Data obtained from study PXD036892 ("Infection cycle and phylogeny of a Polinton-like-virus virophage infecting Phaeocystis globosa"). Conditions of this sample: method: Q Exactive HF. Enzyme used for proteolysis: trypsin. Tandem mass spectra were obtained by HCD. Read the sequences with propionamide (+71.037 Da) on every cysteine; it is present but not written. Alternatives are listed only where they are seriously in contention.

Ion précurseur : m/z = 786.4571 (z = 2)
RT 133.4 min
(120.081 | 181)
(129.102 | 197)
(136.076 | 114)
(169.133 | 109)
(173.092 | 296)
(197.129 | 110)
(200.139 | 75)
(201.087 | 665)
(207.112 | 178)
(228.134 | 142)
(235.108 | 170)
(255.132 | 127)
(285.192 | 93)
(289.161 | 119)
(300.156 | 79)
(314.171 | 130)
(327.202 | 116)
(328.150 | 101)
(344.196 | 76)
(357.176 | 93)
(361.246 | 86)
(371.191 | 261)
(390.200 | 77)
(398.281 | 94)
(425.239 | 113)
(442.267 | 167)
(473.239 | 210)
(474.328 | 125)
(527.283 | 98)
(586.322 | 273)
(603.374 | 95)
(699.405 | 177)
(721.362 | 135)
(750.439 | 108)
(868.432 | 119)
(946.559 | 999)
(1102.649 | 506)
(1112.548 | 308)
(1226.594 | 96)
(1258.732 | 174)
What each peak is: F immonium at 120.081, y1-H2O at 129.102, int. VP-CO at 169.133, a2 at 173.092, int. VP at 197.129, b2 at 201.087, int. ELG at 300.156, b3 at 314.171, int. LGVG at 327.202, int. PVF at 344.196, y3 at 361.246, b4 at 371.191, int. FEL at 390.200, int. PVFE at 473.239, y4 at 474.328, b6 at 527.283, int. PVFEL at 586.322, y5 at 603.374, int. PVFELL at 699.405, y6 at 750.439, y8 at 946.559, y10 at 1102.649, y12 at 1258.732
Proposed peptide: AELGVGVPVFELLTK
ID confidence: 99%
Modified residues: none
Molecular formula: C74H122N16O21
Theoretical neutral mass: 1570.8970 Da
Precursor error: +1.7 ppm
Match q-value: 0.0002
Neutral mass: 1570.900 Da